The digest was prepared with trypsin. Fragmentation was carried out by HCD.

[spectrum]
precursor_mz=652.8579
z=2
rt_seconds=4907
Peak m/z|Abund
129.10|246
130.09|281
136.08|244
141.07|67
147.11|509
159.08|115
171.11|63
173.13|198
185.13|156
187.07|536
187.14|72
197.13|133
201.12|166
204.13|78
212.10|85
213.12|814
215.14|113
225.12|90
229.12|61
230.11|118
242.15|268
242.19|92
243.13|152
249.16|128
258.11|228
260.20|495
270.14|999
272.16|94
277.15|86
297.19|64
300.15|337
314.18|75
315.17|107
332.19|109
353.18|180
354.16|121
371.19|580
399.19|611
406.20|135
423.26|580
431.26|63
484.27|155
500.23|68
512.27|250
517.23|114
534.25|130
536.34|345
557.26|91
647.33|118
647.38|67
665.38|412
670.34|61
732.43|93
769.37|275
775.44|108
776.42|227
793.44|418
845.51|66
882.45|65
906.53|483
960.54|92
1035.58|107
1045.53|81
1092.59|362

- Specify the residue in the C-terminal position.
  The residue is lysine (K).

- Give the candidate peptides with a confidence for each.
  1) (ac)-GLGELQELYLK [99%]

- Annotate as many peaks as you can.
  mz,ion
129.10,y1-H2O
130.09,y1-NH3
136.08,Y immonium
147.11,y1
159.08,int. GE-CO
171.11,int. LG
185.13,a2
187.07,int. GE
213.12,b2
215.14,int. EL-CO
225.12,int. EL-H2O
230.11,int. QE-CO
242.15,a3
242.19,y2-H2O
243.13,int. EL
249.16,int. LY-CO
258.11,int. QE
260.20,y2
270.14,b3
277.15,int. LY
300.15,int. LGE
371.19,a4
399.19,b4
406.20,int. ELY
423.26,y3
484.27,a5
500.23,int. ELQE
512.27,b5
534.25,int. QELY
536.34,y4
647.38,y5-H2O
665.38,y5
769.37,b7
775.44,y6-H2O
776.42,y6-NH3
793.44,y6
882.45,b8
906.53,y7
1035.58,y8
1045.53,b9
1092.59,y9

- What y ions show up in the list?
  y1, y2, y3, y4, y5, y6, y7, y8 and y9.

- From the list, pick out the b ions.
  b2, b3, b4, b5, b7, b8 and b9.